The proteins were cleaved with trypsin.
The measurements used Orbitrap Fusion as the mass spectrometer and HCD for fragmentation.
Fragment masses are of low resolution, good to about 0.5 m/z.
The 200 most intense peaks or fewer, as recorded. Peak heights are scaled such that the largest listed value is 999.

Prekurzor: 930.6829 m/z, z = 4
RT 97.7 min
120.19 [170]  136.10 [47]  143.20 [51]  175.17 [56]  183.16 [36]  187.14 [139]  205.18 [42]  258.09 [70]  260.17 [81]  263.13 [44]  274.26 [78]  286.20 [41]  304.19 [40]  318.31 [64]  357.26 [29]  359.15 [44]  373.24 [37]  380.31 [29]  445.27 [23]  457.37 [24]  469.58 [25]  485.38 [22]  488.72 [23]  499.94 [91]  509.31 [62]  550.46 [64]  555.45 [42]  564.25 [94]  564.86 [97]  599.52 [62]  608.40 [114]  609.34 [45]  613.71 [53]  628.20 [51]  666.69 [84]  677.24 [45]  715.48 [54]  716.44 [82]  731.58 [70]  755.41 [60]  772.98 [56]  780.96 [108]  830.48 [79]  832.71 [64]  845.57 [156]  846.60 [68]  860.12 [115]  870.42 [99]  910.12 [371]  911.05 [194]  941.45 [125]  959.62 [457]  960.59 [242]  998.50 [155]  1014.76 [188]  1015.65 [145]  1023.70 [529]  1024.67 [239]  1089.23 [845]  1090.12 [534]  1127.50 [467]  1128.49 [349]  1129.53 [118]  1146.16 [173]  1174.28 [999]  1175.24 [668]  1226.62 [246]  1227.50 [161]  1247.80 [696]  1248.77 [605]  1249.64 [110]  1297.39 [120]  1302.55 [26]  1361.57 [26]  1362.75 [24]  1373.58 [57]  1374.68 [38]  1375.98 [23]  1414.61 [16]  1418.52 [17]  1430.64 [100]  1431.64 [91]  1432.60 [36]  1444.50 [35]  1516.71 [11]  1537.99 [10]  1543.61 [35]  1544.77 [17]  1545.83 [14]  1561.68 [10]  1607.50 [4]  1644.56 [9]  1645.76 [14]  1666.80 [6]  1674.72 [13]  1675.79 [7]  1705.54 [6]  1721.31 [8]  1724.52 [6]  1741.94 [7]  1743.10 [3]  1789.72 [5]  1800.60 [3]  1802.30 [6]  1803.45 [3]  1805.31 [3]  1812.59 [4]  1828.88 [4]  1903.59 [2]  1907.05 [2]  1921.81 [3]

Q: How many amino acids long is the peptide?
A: It contains 32 residues.

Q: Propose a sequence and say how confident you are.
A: LEHEVFDAGEVFGIMQVEEVEEEEDEAAREVR
Confidence: 99%

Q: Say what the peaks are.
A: 175.17 [y1+], 274.26 [y2+], 830.48 [y7+], 666.69 [y11++], 731.58 [y12++], 780.96 [y13++], 845.57 [y14++], 910.12 [y15++], 959.62 [y16++], 1023.70 [y17++], 1089.23 [y18++], 1174.28 [y20++], 1247.80 [y21++], 1297.39 [y22++], 1361.57 [y23++], 380.31 [b3+], 509.31 [b4+], 608.40 [b5+], 755.41 [b6+], 870.42 [b7+], 941.45 [b8+], 998.50 [b9+], 499.94 [b9++], 1127.50 [b10+], 564.25 [b10++], 1226.62 [b11+], 613.71 [b11++], 1373.58 [b12+], 1430.64 [b13+], 1014.76 [y17-H2O++], 120.19 [imm(F)], 609.34 [b5+ M+1], 1128.49 [b10+ M+1], 1227.50 [b11+ M+1], 1374.68 [b12+ M+1], 1431.64 [b13+ M+1]